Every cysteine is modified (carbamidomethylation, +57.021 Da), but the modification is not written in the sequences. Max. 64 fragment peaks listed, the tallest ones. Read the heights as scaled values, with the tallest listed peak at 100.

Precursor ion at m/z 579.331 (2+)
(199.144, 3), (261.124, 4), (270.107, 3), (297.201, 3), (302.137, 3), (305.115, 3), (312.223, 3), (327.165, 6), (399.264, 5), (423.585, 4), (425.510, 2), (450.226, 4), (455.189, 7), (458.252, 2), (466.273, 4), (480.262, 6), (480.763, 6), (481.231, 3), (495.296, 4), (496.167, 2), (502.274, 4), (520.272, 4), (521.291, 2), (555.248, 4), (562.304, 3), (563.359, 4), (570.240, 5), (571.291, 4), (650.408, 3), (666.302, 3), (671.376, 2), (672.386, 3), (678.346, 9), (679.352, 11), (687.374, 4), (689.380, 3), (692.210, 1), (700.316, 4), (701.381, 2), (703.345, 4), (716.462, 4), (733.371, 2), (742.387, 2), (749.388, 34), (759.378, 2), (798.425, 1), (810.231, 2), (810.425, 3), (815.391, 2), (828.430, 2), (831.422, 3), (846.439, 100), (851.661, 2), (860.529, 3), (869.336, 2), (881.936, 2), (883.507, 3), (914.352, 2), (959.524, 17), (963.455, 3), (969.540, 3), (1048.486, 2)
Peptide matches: {"VVLPAGTPFEK": "99%"}
Chemical formula: C55H88N12O15; Calculated monoisotopic mass: 1156.6492 Da; Explained intensity: 56%; Backbone bonds with an ion: 5 of 10; From protein: Uncharacterized protein (Fjoh_0628, A5FMA6); Species: Flavobacterium johnsoniae; Stretches of unproven order: G6-T7, P8-K11
Ions assigned: 199.14 is b2 | 312.22 is b3 | 327.17 is int. PAGT | 480.26 is y9++ | 480.76 is y9++ isotope | 502.27 is y4-H2O | 520.27 is y4 | 521.29 is y10-NH3++ | 571.29 is int. PAGTPF | 678.35 is y6 | 749.39 is y7 | 828.43 is y8-H2O | 846.44 is y8 | 959.52 is y9

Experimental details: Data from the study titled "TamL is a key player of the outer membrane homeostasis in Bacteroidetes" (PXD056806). Sample source (organism): Flavobacterium johnsoniae. Sample details: medium: CYE medium. Proteins were subjected to digestion with trypsin. Mass spectrometer used: timsTOF Pro.